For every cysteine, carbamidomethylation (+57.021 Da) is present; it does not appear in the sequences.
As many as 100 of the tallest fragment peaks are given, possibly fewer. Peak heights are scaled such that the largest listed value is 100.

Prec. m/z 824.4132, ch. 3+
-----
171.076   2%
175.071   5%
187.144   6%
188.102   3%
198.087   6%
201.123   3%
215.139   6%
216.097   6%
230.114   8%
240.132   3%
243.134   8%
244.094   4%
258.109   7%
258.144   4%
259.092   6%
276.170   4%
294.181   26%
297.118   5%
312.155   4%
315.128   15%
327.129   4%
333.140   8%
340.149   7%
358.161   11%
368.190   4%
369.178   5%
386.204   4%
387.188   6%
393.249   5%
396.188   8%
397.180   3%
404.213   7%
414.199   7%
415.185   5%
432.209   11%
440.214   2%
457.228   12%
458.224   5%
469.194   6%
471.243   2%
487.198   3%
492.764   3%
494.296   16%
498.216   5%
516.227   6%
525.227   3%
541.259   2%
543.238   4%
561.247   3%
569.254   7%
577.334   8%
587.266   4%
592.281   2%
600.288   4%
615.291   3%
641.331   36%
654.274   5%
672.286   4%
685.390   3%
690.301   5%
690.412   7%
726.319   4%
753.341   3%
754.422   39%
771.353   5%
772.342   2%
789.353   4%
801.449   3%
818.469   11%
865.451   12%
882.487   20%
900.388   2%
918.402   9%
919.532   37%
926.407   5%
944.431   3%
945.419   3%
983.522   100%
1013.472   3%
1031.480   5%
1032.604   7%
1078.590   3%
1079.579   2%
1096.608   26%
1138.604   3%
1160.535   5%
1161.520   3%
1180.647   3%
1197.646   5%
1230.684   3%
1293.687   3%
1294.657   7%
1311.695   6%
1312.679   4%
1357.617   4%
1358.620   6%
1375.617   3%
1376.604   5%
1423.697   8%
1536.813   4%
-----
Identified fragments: 294.181 is y2 +FK, 393.249 is y3 +V, 494.296 is y4 +T, 641.331 is y5 +M(+15.99), 754.422 is y6 +I, 983.522 is y8 +TQ, 1096.608 is y9 +L, 1197.646 is y10 +T, 1311.695 is y11 +N, 175.071 is b2 +SS, 333.140 is b4 +TG, 432.209 is b5 +V, 561.247 is b6 +E, 690.301 is b7 +E, 789.353 is b8 +V, 918.402 is b9 +E, 1031.480 is b10 +L, 1160.535 is b11 +E, 1375.617 is b13 +NT, 276.170 is y2-H2O, 577.334 is y5-CH4SO, 865.451 is y7-NH3, 1032.604 is y9-CH4SO, 1078.590 is y9-H2O, 1079.579 is y9-NH3, 1293.687 is y11-H2O, 1294.657 is y11-NH3, 1423.697 is y12-NH3, 258.109 is b3-H2O, 315.128 is b4-H2O, 414.199 is b5-H2O, 543.238 is b6-H2O, 672.286 is b7-H2O, 771.353 is b8-H2O, 900.388 is b9-H2O, 1013.472 is b10-H2O, 1357.617 is b13-H2O, 404.213 is a5, 187.144 is int TL-CO, 188.102 is int NT-CO, 198.087 is int NT-H2O, 201.123 is int TV, 215.139 is int TL, 216.097 is int NT, 230.114 is int TQ, 240.132 is int TGV-H2O, 243.134 is int EL, 244.094 is int EN, 258.144 is int TGV, 259.092 is int EE, 340.149 is int VEE-H2O, 358.161 is int VEE, 387.188 is int TGVE, 415.185 is int GVEE, 457.228 is int VEEV, 458.224 is int LENT, 471.243 is int EVEL, 1358.620 is b13-H2O iso1
Candidate: SSTGVEEVELENTLTQIM(+15.99)TVFK
Reliability: 0.99
Mods: oxidation on M18 | Monoisotopic mass: 2470.2149 Da | Bond coverage: 17 of 21 | Taxon: Sordaria macrospora | Observed mass: 2470.218 Da | Residues the ladder does not order: T3-G4, T15-Q16, F21-K22

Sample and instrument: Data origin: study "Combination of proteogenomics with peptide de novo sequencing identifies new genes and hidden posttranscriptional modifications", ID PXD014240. Source organism: Sordaria macrospora. Sample details: strain: R19027 (wild type); genotype: wild type; genome: PRJNA391581; material: mycelium; time: 7 days; medium: BMM liquid medium; method: trypsin digestion, pH 8. Digest: trypsin.